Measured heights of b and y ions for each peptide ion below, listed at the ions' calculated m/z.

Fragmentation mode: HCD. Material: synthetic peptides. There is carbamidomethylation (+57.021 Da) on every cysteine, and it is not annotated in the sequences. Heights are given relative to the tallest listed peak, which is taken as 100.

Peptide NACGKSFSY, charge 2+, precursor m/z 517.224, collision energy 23
182.081: 39 <y1+>
186.087: 42 <b2+>
269.113: 26 <y2+>
346.118: 18 <b3+>
424.684: 20 <y7++>
426.687: 7 <b8++>
460.203: 24 <y8++>
618.266: 3 <b6+>
631.309: 2 <y5+>
688.330: 52 <y6+>
765.335: 16 <b7+>
848.361: 100 <y7+>
852.367: 24 <b8+>
919.398: 5 <y8+>

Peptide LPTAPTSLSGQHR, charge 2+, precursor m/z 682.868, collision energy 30
175.119: 6 <y1+>
211.144: 5 <b2+>
312.192: 5 <b3+>
383.229: 7 <b4+>
491.757: 13 <y9++>
527.275: 6 <y10++>
577.799: 5 <y11++>
584.290: 5 <y5+>
626.326: 38 <y12++>
784.406: 8 <y7+>
982.506: 100 <y9+>
1053.544: 8 <y10+>
1053.557: 8 <b11+>
1154.591: 23 <y11+>

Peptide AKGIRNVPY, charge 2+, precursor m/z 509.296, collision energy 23
182.081: 2 <y1+>
200.139: 17 <b2+>
279.134: 88 <y2+>
370.232: 10 <b7++>
378.202: 2 <y3+>
418.759: 31 <b8++>
473.777: 14 <y8++>
526.346: 1 <b5+>
640.389: 3 <b6+>
648.346: 6 <y5+>
739.457: 100 <b7+>
761.430: 3 <y6+>
818.452: 72 <y7+>

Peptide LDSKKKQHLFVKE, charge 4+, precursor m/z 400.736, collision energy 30
148.060: 65 <y1+>
229.118: 7 <b2+>
276.155: 29 <y2+>
318.192: 4 <y5++>
375.224: 10 <y3+>
386.721: 4 <y6++>
428.931: 7 <y10+++>
457.942: 56 <y11+++>
483.280: 28 <b8++>
496.284: 100 <y12+++>
514.798: 7 <y8++>
522.292: 21 <y4+>
578.846: 16 <y9++>
635.376: 11 <y5+>
642.893: 3 <y10++>
662.890: 2 <b11++>
772.435: 3 <y6+>
965.553: 3 <b8+>

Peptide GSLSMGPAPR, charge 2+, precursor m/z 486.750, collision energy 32
145.061: 6 <b2+>
175.119: 4 <y1+>
249.145: 2 <y5++>
258.145: 7 <b3+>
272.172: 10 <y2+>
314.665: 2 <y6++>
343.209: 2 <y3+>
345.177: 8 <b4+>
414.723: 1 <y8++>
440.262: 42 <y4+>
476.217: 1 <b5+>
497.283: 100 <y5+>
533.239: 1 <b6+>
628.324: 49 <y6+>
715.356: 70 <y7+>
828.440: 6 <y8+>

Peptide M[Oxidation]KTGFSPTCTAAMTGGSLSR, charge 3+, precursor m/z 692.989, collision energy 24
175.119: 6 <y1+>
276.138: 8 <b2+>
404.703: 9 <y8++>
433.707: 6 <b8++>
519.289: 22 <y5+>
564.247: 14 <b10++>
576.310: 71 <y6+>
581.275: 11 <b5+>
599.765: 28 <b11++>
606.279: 8 <y12++>
635.284: 55 <b12++>
668.307: 21 <b6+>
677.358: 100 <y7+>
700.804: 10 <b13++>
705.329: 12 <y14++>
748.845: 9 <y15++>
751.328: 13 <b14++>
808.398: 83 <y8+>
866.408: 11 <b8+>
879.435: 88 <y9+>
950.472: 28 <y10+>
1051.520: 16 <y11+>
1198.523: 7 <b11+>
1269.560: 10 <b12+>

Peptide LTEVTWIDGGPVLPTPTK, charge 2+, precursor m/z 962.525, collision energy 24
147.113: 4 <y1+>
215.139: 7 <b2+>
344.182: 19 <b3+>
345.213: 39 <y3+>
443.250: 24 <b4+>
543.314: 100 <y5+>
544.298: 37 <b5+>
656.398: 29 <y6+>
730.377: 44 <b6+>
741.404: 4 <y14++>
790.938: 2 <y15++>
843.461: 26 <b7+>
852.519: 24 <y8+>
855.459: 7 <y16++>
909.540: 17 <y9+>
958.488: 18 <b8+>
966.562: 45 <y10+>
1015.509: 7 <b9+>
1072.531: 13 <b10+>
1081.589: 98 <y11+>
1194.673: 69 <y12+>
1268.652: 16 <b12+>
1380.752: 35 <y13+>
1381.736: 40 <b13+>
1481.800: 29 <y14+>
1579.837: 3 <b15+>
1580.868: 8 <y15+>

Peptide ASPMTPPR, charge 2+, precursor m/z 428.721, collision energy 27
159.076: 6 <b2+>
175.119: 2 <y1+>
235.640: 1 <y4++>
256.129: 1 <b3+>
272.172: 1 <y2+>
301.160: 1 <y5++>
349.686: 100 <y6++>
369.224: 19 <y3+>
387.170: 1 <b4+>
393.202: 4 <y7++>
470.272: 36 <y4+>
488.217: 1 <b5+>
601.313: 18 <y5+>
698.365: 18 <y6+>

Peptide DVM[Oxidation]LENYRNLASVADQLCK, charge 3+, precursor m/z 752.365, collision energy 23
147.113: 17 <y1+>
215.103: 20 <b2+>
307.143: 15 <y2+>
362.138: 51 <b3+>
367.679: 2 <y6++>
417.213: 5 <y7++>
420.228: 6 <y3+>
460.729: 6 <y8++>
475.222: 15 <b4+>
496.247: 4 <y9++>
519.240: 3 <b8++>
548.286: 11 <y4+>
576.261: 32 <b9++>
604.265: 12 <b5+>
632.803: 71 <b10++>
663.313: 36 <y5+>
668.322: 50 <b11++>
687.862: 12 <y12++>
711.838: 21 <b12++>
718.308: 4 <b6+>
734.350: 99 <y6+>
761.372: 4 <b13++>
769.393: 16 <y13++>
796.891: 7 <b14++>
826.415: 36 <y14++>
833.419: 29 <y7+>
881.371: 4 <b7+>
890.936: 53 <y15++>
918.433: 3 <b16++>
920.451: 100 <y8+>
947.478: 71 <y16++>
974.975: 5 <b17++>
991.488: 47 <y9+>
1020.996: 56 <y17++>
1037.472: 4 <b8+>
1054.991: 3 <b18++>
1104.572: 3 <y10+>
1151.515: 11 <b9+>
1218.615: 3 <y11+>
1264.599: 4 <b10+>
1335.636: 7 <b11+>
1422.668: 3 <b12+>